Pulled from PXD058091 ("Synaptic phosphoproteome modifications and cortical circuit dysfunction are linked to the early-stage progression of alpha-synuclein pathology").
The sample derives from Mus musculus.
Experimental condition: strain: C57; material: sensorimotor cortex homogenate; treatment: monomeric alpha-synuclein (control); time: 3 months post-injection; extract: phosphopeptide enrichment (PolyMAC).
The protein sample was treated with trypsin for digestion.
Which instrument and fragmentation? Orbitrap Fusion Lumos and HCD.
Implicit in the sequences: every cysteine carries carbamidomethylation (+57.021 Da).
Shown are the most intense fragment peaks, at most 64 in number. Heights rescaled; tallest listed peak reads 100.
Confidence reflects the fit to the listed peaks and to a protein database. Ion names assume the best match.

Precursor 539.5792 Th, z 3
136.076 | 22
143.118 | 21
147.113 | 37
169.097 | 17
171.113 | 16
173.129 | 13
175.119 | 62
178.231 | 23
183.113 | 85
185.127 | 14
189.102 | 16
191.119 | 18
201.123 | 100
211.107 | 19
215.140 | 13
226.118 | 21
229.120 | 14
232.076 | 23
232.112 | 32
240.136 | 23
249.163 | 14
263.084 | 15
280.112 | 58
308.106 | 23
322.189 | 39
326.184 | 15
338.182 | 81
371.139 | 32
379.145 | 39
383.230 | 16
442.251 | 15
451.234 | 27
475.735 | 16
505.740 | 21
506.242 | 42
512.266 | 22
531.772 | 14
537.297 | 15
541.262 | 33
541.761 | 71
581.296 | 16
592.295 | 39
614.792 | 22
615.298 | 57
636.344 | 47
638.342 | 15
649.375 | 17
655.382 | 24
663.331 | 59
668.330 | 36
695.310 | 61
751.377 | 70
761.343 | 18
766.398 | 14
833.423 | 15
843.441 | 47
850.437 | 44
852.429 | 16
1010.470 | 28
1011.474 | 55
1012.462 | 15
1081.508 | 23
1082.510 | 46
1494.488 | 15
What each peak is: 175.12 (y1), 322.19 (y2), 451.23 (y3), 226.12 (y3^2), 636.34 (y5), 751.38 (y6), 850.44 (y7), 1010.47 (y8), 505.74 (y8^2), 1081.51 (y9), 541.26 (y9^2), 614.79 (y10^2), 229.12 (b2), 833.42 (y7-17), 211.11 (b2-18), 371.14 (b3-18), 201.12 (a2), 379.15 (int. CFA)
Shortlist:
1. EVCFACVDGKEFR (99%)
Modifications: only the fixed ones
Chemical formula: C69H105N19O22S2
Error: +2.1 ppm
Matched intensity: 33%
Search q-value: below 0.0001
Order not fixed by the main ion series: E1-V2, G9-K10